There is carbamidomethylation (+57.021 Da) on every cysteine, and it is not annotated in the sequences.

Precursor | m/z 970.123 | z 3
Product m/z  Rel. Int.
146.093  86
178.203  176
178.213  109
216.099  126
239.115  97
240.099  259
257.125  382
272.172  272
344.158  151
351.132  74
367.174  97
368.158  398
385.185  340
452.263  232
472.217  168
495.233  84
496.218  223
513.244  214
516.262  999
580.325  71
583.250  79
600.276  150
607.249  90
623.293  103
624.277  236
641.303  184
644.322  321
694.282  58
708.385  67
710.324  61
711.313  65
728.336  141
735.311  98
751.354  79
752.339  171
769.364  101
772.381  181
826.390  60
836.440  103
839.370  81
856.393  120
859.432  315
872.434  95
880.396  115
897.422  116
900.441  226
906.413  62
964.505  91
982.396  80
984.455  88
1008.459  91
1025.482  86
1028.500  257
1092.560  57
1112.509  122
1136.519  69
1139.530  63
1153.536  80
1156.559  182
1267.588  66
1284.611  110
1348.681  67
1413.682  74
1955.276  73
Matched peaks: 272.17 = y2 +PR, 516.26 = y4 +PM(+15.99), 644.32 = y5 +Q, 772.38 = y6 +Q, 900.44 = y7 +Q, 1028.50 = y8 +Q, 1156.56 = y9 +Q, 1284.61 = y10 +Q, 452.26 = y4-CH4SO, 580.33 = y5-CH4SO, 708.39 = y6-CH4SO, 836.44 = y7-CH4SO, 964.51 = y8-CH4SO, 1092.56 = y9-CH4SO, 1139.53 = y9-NH3, 1267.59 = y10-NH3, 1348.68 = y11-CH4SO, 826.39 = y13-NH3²⁺, 344.16 = SQQ internal, 385.19 = QQQ internal, 472.22 = SQQQ internal, 513.24 = QQQQ internal
Best match: KSQQQQQQQQQQQQQQQQQPM(+15.99)PR, probability 85%
Modifications: oxidation on M21; Elemental formula: C115H190N44O43S; From protein: Nuclear receptor corepressor 2 (NCOR2, Q9Y618); Location: 492-514; Protein's organism: Homo sapiens; Measured neutral mass: 2907.347 Da; Order not shown by the fragments: K1-Q13, P20-M21, P22-R23

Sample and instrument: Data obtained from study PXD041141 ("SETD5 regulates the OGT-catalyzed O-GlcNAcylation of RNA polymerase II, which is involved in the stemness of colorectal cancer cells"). Sample organism: Homo sapiens. Recorded for this sample: material: cells; genotype: overexpression of Flag-tagged SETD5 and OGT; treatment: Thiamet-G (OGA inhibitor); extract: anti-FLAG immunoprecipitation, SETD5 gel band in-gel tryptic digest. The protein sample was treated with trypsin for digestion. These are HCD spectra acquired on Orbitrap Fusion Lumos.